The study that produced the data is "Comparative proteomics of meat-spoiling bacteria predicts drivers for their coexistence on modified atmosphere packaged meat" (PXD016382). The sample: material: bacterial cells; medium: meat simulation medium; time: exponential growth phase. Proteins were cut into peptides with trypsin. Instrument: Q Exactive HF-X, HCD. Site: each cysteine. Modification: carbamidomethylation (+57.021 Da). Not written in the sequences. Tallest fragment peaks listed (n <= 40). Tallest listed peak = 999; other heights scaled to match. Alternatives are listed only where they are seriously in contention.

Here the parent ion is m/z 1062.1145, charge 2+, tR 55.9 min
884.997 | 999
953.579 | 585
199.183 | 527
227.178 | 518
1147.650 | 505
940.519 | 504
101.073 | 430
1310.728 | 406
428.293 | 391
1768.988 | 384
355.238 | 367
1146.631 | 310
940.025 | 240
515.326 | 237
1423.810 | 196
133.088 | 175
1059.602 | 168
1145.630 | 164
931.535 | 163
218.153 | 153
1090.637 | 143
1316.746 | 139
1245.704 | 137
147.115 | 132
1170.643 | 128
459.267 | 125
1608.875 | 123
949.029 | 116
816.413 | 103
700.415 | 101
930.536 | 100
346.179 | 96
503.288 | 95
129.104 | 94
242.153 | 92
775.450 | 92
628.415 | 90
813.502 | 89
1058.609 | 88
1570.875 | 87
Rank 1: LIQPTFIYGHPVEISPLAK [99%]
Mods: none
Elemental formula: C102H159N23O26
Intensity explained: 81%
Backbone bonds with an ion: 13 of 18
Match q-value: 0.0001
Observed mass: 2122.214 Da
Residues the ladder does not order: P4-T5, P11-E13, P16-L17
Identified fragments: y1 147.115; y2 218.153; y4 428.293; y5 515.326; y6 628.415; y9 953.579; y10 1090.637; y11 1147.650; y12 1310.728; y13 1423.810; y14 1570.875; y16 1768.988; y16(2+) 884.997; y17(2+) 949.029; b2 227.178; b3 355.238; b6 700.415; b7 813.502; b10 1170.643; y1-H2O 129.104; y17-H2O(2+) 940.025; y17-NH3(2+) 940.519; a2 199.183; int IQ 242.153; int PTF 346.179; int PTFI 459.267; Imm-Q 101.073